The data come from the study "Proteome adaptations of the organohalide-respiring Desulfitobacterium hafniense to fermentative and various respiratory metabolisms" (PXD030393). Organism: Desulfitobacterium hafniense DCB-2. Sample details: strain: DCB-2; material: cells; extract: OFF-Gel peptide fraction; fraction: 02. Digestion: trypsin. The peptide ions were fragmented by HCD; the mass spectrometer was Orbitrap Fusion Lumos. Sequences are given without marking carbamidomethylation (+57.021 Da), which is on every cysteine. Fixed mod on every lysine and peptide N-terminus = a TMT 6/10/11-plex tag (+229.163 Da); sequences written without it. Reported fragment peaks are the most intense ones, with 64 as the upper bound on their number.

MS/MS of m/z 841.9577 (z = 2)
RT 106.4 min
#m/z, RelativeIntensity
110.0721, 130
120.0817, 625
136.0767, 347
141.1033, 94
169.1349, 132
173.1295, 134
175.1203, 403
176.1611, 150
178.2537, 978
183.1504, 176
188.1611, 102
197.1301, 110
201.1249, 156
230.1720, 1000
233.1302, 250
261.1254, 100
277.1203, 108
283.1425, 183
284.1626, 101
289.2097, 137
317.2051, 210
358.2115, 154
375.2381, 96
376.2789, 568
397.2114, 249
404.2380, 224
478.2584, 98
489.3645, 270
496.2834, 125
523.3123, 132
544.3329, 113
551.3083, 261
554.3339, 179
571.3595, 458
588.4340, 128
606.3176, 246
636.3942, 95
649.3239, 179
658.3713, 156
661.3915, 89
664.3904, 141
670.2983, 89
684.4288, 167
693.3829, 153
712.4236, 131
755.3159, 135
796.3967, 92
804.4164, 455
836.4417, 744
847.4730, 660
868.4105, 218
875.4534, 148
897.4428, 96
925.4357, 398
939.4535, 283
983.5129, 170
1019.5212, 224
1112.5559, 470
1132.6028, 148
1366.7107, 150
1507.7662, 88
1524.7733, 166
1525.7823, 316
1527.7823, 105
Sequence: SSFLGDFEPVSIR
Confidence: almost certain, 99%
Alternatives: none
PTMs: only the fixed ones
Elemental formula: C74[13C]4H120N17[15N]O23
Mass error: +7.7 ppm
Matched intensity: 45%
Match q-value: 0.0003
From protein: PSP1 domain protein (Dhaf_0062, B8FY26)
Protein positions: 168-180
Observed mass: 1681.901 Da
Residues whose order the peaks leave open: G5-D6, P9-V10, S11-I12
Labelled peaks:
* 120.0817 = imm F
* 175.1203 = y1
* 230.1720 = intact tag
* 284.1626 = PVS internal
* 289.2097 = a1
* 317.2051 = b1
* 358.2115 = y3-NH3
* 375.2381 = y3
* 404.2380 = b2
* 523.3123 = a3
* 551.3083 = b3
* 554.3339 = y5-NH3
* 571.3595 = y5
* 636.3942 = a4
* 664.3904 = b4
* 836.4417 = b6
* 847.4730 = y7
* 983.5129 = b7
* 1019.5212 = y9
* 1112.5559 = b8
* 1132.6028 = y10
* 1366.7107 = y12